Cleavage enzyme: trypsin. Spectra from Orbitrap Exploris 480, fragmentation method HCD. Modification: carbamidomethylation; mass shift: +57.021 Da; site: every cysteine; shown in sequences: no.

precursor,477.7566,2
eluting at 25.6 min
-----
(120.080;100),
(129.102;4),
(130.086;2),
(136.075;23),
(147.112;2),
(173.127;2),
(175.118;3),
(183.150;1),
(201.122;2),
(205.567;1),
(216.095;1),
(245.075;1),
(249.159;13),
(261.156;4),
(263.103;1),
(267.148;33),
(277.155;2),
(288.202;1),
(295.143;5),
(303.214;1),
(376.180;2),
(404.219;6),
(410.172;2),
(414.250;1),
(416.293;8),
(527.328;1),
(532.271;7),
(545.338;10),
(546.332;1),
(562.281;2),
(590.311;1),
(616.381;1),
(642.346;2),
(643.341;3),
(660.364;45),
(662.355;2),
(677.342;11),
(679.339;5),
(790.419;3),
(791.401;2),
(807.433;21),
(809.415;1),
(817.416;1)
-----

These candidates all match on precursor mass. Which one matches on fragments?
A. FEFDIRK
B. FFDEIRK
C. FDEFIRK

B, i.e. FFDEIRK.

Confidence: secure, 99%
Explained peaks: [(147.11, "y1 +K"), (303.21, "y2 +R"), (416.29, "y3 +I"), (545.34, "y4 +E"), (660.36, "y5 +D"), (807.43, "y6 +F"), (404.22, "y6++"), (295.14, "b2 +FF"), (410.17, "b3 +D"), (129.10, "y1-H2O"), (130.09, "y1-NH3"), (527.33, "y4-H2O"), (642.35, "y5-H2O"), (643.34, "y5-NH3"), (267.15, "a2"), (245.08, "DE internal"), (263.10, "FD internal"), (120.08, "immonium F")]